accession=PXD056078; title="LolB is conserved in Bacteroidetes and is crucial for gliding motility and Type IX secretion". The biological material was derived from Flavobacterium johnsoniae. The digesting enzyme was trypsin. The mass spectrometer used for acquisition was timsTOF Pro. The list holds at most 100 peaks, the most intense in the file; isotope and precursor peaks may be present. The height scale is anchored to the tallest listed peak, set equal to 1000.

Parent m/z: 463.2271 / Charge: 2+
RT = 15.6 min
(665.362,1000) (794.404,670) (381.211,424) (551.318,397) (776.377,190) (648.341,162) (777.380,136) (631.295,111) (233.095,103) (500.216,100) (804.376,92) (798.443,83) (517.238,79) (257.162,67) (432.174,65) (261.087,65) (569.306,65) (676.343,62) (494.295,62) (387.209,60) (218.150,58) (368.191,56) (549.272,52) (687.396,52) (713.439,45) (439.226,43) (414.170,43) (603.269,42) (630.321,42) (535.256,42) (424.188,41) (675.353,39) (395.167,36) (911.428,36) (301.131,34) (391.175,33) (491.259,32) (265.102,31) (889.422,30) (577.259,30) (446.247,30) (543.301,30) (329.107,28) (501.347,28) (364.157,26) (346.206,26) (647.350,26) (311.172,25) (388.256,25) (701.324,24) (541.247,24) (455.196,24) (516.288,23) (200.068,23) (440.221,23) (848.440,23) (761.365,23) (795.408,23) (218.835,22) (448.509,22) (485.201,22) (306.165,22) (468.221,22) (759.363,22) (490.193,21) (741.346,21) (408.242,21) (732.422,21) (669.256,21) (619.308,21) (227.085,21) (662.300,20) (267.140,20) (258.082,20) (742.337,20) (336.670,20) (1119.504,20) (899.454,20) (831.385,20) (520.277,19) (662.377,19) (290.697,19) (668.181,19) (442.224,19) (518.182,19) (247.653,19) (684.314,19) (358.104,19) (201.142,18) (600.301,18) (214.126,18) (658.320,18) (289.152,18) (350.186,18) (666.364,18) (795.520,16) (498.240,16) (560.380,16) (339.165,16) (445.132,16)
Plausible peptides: {"MENGIYAK": 0.99}
Mass error: +2.3 ppm
Precursor neutral mass: 924.440 Da
Peak assignments: 218.150 -> y2, 233.095 -> a2, 247.653 -> y4^2, 261.087 -> b2, 358.104 -> b3-17, 381.211 -> y3, 494.295 -> y4, 551.318 -> y5, 648.341 -> y6-17, 665.362 -> y6, 666.364 -> y6 13C, 794.404 -> y7, 795.408 -> y7 13C